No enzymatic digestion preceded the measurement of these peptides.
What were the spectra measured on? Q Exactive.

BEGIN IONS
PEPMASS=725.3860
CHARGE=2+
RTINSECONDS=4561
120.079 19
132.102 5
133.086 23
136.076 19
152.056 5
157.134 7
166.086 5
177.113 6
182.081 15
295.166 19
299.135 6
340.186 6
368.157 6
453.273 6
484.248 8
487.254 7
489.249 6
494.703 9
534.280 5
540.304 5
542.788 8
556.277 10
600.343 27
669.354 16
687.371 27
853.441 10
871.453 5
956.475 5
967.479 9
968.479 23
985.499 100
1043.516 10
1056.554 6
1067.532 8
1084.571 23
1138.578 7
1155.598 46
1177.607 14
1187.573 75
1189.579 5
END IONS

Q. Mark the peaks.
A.
| m/z | ion |
|---|---|
| 182.081 | y1 |
| 295.166 | y2 |
| 487.254 | b4 |
| 600.343 | b5 |
| 687.371 | b6 |
| 871.453 | b8 |
| 985.499 | b9 |
| 1084.571 | b10 |
| 1155.598 | b11 |
| 669.354 | b6-H2O |
| 853.441 | b8-H2O |
| 967.479 | b9-H2O |
| 968.479 | b9-NH3 |
| 1067.532 | b10-NH3 |
| 1138.578 | b11-NH3 |
| 299.135 | int(PSN) |
| 340.186 | int(PEL) |
| 453.273 | int(PELL) |
| 540.304 | int(PELLS) |
| 120.079 | immonium F |
| 136.076 | immonium Y |

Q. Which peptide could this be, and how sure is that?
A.
#1 FPELLSPSNVAIY, probability 0.95

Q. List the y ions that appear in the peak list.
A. y1 and y2.